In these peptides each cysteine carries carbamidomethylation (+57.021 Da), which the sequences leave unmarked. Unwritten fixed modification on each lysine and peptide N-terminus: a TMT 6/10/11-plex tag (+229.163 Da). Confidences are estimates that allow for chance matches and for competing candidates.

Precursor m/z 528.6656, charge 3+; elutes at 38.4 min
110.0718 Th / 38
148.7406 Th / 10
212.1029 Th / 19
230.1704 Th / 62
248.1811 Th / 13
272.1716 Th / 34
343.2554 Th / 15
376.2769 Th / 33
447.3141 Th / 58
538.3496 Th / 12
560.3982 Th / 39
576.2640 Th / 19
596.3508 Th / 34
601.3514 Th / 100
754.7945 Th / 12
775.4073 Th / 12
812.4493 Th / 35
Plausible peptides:
* LSGNPNIVIAK [0.99]
Formula: C66[13C]8H128N16[15N]2O19; Calculated monoisotopic mass: 1582.9812 Da; Matched intensity: 66%; Species: Danio rerio; Observed mass: 1582.975 Da; Residues the ladder does not order: S2-N4, P5-N6, I7-V8
Assigned peaks: 601.35 [b4], 230.17 [intact tag], 447.31 [y2], 560.40 [y3], 812.45 [b6], 376.28 [y1], 212.10 [internal NP], 343.26 [b1]

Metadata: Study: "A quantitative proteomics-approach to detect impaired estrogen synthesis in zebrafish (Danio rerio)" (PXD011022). Sample: Danio rerio. Experimental condition: material: testis; time: 21 days exposure. The digest was prepared with trypsin. For these measurements the instrument was Q Exactive.